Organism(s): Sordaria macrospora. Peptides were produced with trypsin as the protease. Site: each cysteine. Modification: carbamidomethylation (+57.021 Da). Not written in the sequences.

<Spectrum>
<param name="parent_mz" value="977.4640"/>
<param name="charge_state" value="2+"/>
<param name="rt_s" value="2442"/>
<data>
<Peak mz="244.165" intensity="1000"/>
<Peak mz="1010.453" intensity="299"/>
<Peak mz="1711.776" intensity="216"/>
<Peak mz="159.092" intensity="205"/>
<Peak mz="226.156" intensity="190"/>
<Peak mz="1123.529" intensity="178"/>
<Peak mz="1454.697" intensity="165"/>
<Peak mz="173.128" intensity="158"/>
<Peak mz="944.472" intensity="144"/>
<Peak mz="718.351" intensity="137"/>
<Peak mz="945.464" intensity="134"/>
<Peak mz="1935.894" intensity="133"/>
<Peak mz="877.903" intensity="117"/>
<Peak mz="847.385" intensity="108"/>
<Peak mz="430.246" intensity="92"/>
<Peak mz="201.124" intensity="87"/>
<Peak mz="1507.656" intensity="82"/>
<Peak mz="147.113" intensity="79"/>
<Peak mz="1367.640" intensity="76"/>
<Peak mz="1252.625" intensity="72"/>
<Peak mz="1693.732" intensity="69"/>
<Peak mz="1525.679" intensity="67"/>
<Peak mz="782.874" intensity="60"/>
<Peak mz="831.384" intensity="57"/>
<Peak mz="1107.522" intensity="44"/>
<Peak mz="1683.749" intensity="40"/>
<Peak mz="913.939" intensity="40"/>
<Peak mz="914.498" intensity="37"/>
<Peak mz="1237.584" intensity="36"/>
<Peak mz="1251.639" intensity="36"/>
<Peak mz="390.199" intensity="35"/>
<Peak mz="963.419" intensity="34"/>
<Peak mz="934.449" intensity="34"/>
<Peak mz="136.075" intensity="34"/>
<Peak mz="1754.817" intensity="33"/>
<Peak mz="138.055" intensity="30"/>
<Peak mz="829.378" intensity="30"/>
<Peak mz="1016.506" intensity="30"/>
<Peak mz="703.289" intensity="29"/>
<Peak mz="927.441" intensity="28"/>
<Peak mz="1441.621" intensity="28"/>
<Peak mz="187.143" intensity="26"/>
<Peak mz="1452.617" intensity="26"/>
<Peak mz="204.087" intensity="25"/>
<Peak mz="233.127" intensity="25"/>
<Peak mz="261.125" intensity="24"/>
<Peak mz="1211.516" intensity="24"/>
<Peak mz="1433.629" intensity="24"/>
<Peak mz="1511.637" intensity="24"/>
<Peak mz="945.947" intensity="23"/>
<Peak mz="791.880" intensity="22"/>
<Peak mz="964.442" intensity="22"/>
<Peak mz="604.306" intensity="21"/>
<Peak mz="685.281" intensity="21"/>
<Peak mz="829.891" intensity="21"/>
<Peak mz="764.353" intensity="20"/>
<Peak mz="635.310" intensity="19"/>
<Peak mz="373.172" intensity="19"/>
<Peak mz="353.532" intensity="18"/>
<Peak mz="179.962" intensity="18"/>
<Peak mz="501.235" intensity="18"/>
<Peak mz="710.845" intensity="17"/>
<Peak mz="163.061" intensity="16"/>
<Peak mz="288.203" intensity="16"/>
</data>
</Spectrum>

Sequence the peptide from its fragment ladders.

Neutral mass 1952.913 Da (precursor m/z 977.4640, 2+).

y series, C-terminal residue first, counted from water plus a proton (19.018):
y1 147.113: +128.095 = K
y2 244.165: +97.052 = P
y3 430.246: +186.081 = W
y5 604.306: +174.060 = possibly S + S
y6 718.351: +114.045 = N
y7 847.385: +129.034 = E
y8 1010.453: +163.068 = Y
y9 1123.529: +113.076 = L/I
y10 1251.639: +128.110 = K
Beyond the last y ion, up to the whole peptide (MH+): 702.28 = a stretch of undetermined residues

b series (read from the N-terminus; start 1.007, a proton):
b2 201.124: +200.117 = a gap, perhaps L/I + S, or T + V
b4 373.172: +172.048 = a gap, perhaps D + G
b5 501.235: +128.063 = Q
b7 703.289: +202.054 = a gap, perhaps D + S
b8 831.384: +128.095 = K
b9 944.472: +113.088 = L/I
b10 1107.522: +163.050 = Y

These steps get as far as [200.117 Da][172.048 Da]Q[202.054 Da]KLYEN[174.060 Da]WPK, leaving the gaps open. L = Leu or Ile.

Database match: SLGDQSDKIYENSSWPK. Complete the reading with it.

200.117 Da is SL, whose residues add up to 200.116.
172.048 Da is GD, whose residues add up to 172.048.
202.054 Da is SD, whose residues add up to 202.059.
174.060 Da is SS, whose residues add up to 174.064.
Calculated mass 1952.912 Da; observed 1952.913 Da.

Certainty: 99%
Labelled peaks: imm Y (136.08), y_1 (147.11), imm W (159.09), a_2 (173.13), b_2 (201.12), y_2-H2O (226.16), y_2 (244.17), b_4 (373.17), y_3 (430.25), b_5 (501.24), y_5 (604.31), b_7-H2O (685.28), b_7 (703.29), y_6 (718.35), y_13-NH3²⁺ (782.87), y_7-H2O (829.38), b_8 (831.38), y_7 (847.39), b_9-NH3 (927.44), b_9 (944.47), y_8 (1010.45), b_10 (1107.52), y_9 (1123.53), y_10 (1251.64), b_14-NH3 (1507.66), b_15-NH3 (1693.73)